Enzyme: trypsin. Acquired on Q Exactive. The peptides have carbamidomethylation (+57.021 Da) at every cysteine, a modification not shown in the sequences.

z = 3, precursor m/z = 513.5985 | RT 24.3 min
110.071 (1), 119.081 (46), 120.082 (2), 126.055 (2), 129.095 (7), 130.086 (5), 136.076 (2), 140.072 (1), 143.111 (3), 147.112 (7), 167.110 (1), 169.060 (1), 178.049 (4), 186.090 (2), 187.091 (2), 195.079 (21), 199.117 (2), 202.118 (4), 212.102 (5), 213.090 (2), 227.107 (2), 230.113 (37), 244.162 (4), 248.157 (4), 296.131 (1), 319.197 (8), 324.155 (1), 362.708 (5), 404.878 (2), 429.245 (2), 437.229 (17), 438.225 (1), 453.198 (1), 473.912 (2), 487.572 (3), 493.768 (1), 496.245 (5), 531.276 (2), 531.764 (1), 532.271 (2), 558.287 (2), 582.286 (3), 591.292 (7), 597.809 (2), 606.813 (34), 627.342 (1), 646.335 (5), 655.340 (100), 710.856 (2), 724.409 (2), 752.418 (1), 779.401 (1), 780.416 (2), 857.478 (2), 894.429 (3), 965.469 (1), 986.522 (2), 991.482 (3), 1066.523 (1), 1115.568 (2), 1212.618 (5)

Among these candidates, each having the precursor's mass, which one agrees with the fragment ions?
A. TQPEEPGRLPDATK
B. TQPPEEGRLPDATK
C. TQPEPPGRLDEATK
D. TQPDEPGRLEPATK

Answer: B

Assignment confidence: 0.99
Ion assignments:
m/z 147.112: y1
m/z 248.157: y2
m/z 319.197: y3
m/z 531.276: y5
m/z 857.478: y8
m/z 429.245: y8^2
m/z 986.522: y9
m/z 493.768: y9^2
m/z 1115.568: y10
m/z 558.287: y10^2
m/z 1212.618: y11
m/z 606.813: y11^2
m/z 404.878: y11^3
m/z 655.340: y12^2
m/z 437.229: y12^3
m/z 230.113: b2
m/z 130.086: y1-NH3
m/z 597.809: y11-H2O^2
m/z 646.335: y12-H2O^2
m/z 710.856: y13-NH3^2
m/z 212.102: b2-H2O
m/z 991.482: b9-NH3
m/z 496.245: b9-NH3^2
m/z 202.118: a2
m/z 324.155: int. PPE
m/z 453.198: int. PPEE